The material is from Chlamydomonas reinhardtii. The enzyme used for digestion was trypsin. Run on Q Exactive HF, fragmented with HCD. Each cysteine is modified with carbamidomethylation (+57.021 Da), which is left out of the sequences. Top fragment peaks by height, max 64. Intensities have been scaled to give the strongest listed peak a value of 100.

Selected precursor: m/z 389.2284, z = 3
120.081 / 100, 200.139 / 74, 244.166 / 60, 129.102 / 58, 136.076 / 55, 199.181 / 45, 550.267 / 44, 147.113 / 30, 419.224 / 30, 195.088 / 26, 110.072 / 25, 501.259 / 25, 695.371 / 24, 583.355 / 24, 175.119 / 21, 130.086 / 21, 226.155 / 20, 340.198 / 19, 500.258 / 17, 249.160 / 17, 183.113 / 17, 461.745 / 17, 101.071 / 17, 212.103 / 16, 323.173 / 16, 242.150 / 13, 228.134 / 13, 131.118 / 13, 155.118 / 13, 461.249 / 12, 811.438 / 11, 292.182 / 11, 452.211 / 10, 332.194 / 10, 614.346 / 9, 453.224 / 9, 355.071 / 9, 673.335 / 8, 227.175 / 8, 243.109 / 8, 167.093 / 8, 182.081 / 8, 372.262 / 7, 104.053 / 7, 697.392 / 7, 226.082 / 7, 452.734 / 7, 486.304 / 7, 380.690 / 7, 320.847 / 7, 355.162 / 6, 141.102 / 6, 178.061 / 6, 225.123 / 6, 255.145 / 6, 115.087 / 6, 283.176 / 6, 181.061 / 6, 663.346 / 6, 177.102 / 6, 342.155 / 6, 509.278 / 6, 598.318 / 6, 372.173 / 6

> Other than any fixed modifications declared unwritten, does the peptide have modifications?
No, nothing to report.

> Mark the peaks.
101.071 → imm. Q
129.102 → y1-H2O
130.086 → y1-NH3
147.113 → y1
199.181 → a2
226.155 → y2-H2O
227.175 → b2
244.166 → y2
292.182 → y5²⁺
340.198 → int PNK
372.262 → y3
461.745 → y8-NH3²⁺
486.304 → y4
583.355 → y5
663.346 → b6-NH3
811.438 → y7

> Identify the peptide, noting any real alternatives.
LLQNNPNKPK
Posterior probability: 0.99

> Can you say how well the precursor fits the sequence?
m/z (calc) = 389.2278; error = +1.6 ppm.

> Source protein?
Nucleoside diphosphate kinase 6 (CHLRE_16g654300v5, Q69B19), residues 192 to 201.

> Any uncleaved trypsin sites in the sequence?
None present.